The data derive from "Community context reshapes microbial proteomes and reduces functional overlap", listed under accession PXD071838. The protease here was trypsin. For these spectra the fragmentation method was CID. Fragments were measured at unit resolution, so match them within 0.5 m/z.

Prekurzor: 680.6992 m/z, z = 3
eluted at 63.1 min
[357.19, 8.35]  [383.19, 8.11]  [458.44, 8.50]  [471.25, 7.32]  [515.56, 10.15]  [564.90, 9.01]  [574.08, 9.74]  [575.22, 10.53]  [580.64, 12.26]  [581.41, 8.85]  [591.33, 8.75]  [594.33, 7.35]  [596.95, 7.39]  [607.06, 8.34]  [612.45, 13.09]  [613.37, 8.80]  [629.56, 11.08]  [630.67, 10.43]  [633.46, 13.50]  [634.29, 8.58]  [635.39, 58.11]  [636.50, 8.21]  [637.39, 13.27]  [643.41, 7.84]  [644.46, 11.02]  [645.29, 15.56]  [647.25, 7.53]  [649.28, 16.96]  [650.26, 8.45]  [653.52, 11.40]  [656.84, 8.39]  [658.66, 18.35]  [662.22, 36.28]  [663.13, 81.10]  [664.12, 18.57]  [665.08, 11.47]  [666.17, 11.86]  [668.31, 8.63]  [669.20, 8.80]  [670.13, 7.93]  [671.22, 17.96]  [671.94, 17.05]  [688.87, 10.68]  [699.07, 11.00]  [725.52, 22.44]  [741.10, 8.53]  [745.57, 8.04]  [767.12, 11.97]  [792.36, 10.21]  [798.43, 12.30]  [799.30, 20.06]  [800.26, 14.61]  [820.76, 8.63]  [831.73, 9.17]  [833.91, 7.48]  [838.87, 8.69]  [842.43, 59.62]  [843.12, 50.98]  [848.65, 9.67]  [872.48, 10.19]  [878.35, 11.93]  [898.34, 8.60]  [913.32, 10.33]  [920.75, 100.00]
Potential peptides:
1) SLGVSFAALHEQGIDAVVAR, 99%
PTMs: none; Elemental formula: C90H146N26O28; Theoretical neutral mass: 2039.0800 Da; Mass error: -2.1 ppm; Matched intensity: 28%; Bond coverage: 6 of 19; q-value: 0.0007
Fragment ions:
[357.19, 8.35][b4]  [383.19, 8.11][?]  [458.44, 8.50][?]  [471.25, 7.32][?]  [515.56, 10.15][?]  [564.90, 9.01][?]  [574.08, 9.74][?]  [575.22, 10.53][?]  [580.64, 12.26][?]  [581.41, 8.85][?]  [591.33, 8.75][b6]  [594.33, 7.35][?]  [596.95, 7.39][?]  [607.06, 8.34][?]  [612.45, 13.09][?]  [613.37, 8.80][?]  [629.56, 11.08][?]  [630.67, 10.43][?]  [633.46, 13.50][?]  [634.29, 8.58][?]  [635.39, 58.11][?]  [636.50, 8.21][?]  [637.39, 13.27][?]  [643.41, 7.84][?]  [644.46, 11.02][?]  [645.29, 15.56][?]  [647.25, 7.53][?]  [649.28, 16.96][b13^2]  [650.26, 8.45][?]  [653.52, 11.40][?]  [656.84, 8.39][?]  [658.66, 18.35][?]  [662.22, 36.28][b7]  [663.13, 81.10][?]  [664.12, 18.57][?]  [665.08, 11.47][?]  [666.17, 11.86][?]  [668.31, 8.63][?]  [669.20, 8.80][?]  [670.13, 7.93][?]  [671.22, 17.96][?]  [671.94, 17.05][?]  [688.87, 10.68][?]  [699.07, 11.00][?]  [725.52, 22.44][y14^2 or y7-H2O]  [741.10, 8.53][?]  [745.57, 8.04][?]  [767.12, 11.97][?]  [792.36, 10.21][?]  [798.43, 12.30][?]  [799.30, 20.06][y15^2 or b16^2]  [800.26, 14.61][?]  [820.76, 8.63][?]  [831.73, 9.17][?]  [833.91, 7.48][?]  [838.87, 8.69][?]  [842.43, 59.62][y16^2]  [843.12, 50.98][?]  [848.65, 9.67][b17^2]  [872.48, 10.19][?]  [878.35, 11.93][?]  [898.34, 8.60][?]  [913.32, 10.33][?]  [920.75, 100.00][y18^2]